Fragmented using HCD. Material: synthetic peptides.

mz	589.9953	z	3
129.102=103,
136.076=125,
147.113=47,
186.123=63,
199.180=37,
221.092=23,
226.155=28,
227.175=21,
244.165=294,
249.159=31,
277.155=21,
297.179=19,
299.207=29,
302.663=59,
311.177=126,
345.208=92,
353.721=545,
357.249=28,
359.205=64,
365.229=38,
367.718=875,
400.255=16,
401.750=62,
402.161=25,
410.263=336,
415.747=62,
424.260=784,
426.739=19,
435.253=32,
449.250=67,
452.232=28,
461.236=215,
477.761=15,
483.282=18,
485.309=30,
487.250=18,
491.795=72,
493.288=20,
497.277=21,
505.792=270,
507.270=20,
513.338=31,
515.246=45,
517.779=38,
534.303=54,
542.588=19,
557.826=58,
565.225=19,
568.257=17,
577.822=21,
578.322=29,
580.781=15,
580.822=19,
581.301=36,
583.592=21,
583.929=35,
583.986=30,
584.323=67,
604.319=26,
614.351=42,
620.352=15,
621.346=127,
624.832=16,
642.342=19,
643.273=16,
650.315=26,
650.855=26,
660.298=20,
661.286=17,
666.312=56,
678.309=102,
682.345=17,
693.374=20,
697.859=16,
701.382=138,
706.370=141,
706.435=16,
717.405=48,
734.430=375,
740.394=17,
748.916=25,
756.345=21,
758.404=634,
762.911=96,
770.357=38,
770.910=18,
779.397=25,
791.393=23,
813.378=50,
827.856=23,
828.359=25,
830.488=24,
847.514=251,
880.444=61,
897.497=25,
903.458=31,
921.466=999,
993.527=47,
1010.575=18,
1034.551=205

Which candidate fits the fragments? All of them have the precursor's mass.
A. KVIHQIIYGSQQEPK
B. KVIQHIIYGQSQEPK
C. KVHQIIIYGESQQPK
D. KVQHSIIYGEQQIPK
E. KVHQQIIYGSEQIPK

Answer: E
How many b and y ions does each candidate match? 4 for A, 4 for B, 6 for C, 10 for D and 27 for E.

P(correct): 0.99
Assignments: {"147.113": "y1", "244.165": "y2", "357.249": "y3", "485.309": "y4", "614.351": "y5", "701.382": "y6", "758.404": "y7", "921.466": "y8", "461.236": "y8++", "1034.551": "y9", "517.779": "y9++", "770.910": "y13++", "365.229": "b3", "493.288": "b4", "621.346": "b5", "311.177": "b5++", "734.430": "b6", "367.718": "b6++", "847.514": "b7", "424.260": "b7++", "1010.575": "b8", "505.792": "b8++", "534.303": "b9++", "577.822": "b10++", "642.342": "b11++", "706.370": "b12++", "762.911": "b13++", "129.102": "y1-H2O", "226.155": "y2-H2O", "740.394": "y7-H2O", "903.458": "y8-H2O", "452.232": "y8-H2O++", "693.374": "y12-H2O++", "604.319": "b5-NH3", "302.663": "b5-NH3++", "717.405": "b6-NH3", "359.205": "b6-NH3++", "830.488": "b7-NH3", "415.747": "b7-NH3++", "497.277": "b8-NH3++", "697.859": "b12-NH3++", "706.435": "a6", "584.323": "prec-NH3+++", "199.180": "int. II-CO", "221.092": "int. YG", "227.175": "int. II", "249.159": "int. IY-CO", "277.155": "int. IY", "402.161": "int. GSEQ", "507.270": "int. HQQI", "136.076": "Y immonium", "578.322": "b10++ 13C"}